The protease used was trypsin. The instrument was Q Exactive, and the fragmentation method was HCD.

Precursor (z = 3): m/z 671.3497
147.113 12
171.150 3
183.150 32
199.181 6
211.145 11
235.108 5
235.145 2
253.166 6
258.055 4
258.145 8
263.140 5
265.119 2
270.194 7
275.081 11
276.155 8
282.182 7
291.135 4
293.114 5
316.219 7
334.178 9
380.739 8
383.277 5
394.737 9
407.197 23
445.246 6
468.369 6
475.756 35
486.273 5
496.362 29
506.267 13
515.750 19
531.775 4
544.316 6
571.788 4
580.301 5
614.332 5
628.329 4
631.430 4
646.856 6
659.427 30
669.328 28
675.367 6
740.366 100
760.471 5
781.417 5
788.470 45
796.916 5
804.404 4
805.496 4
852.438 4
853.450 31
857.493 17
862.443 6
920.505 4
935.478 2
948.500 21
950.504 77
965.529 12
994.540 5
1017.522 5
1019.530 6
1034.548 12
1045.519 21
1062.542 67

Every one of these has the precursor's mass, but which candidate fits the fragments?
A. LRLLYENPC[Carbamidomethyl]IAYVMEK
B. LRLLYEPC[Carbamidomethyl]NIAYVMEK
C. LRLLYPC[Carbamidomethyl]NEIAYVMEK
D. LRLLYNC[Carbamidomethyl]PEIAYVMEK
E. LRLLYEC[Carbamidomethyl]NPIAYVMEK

E. For the b and y ions, the match counts are 14 for A, 14 for B, 12 for C, 12 for D and 19 for E.

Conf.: almost certain
Annotation: 147.113 = y1, 183.150 = internal-PI-CO, 211.145 = internal-PI, 235.108 = internal-AY, 235.145 = internal-YV-CO, 253.166 = b2-NH3, 258.145 = y2-H2O, 263.140 = internal-YV, 265.119 = internal-YE-CO, 270.194 = b2, 275.081 = internal-C[Carbamidomethyl]N, 276.155 = y2, 282.182 = internal-PIA, 293.114 = internal-YE, 334.178 = internal-AYV, 383.277 = b3, 394.737 = b6++, 407.197 = y3, 445.246 = internal-PIAY, 468.369 = a4, 475.756 = y8++, 496.362 = b4, 506.267 = y4, 531.775 = b8++, 544.316 = internal-PIAYV, 571.788 = b9-NH3++, 580.301 = b9++, 628.329 = b10-NH3++, 631.430 = a5, 659.427 = b5, 669.328 = y5, 740.366 = y6, 760.471 = a6, 788.470 = b6, 853.450 = y7, 920.505 = a7, 948.500 = b7, 950.504 = y8, 1034.548 = a8, 1045.519 = b8-NH3, 1062.542 = b8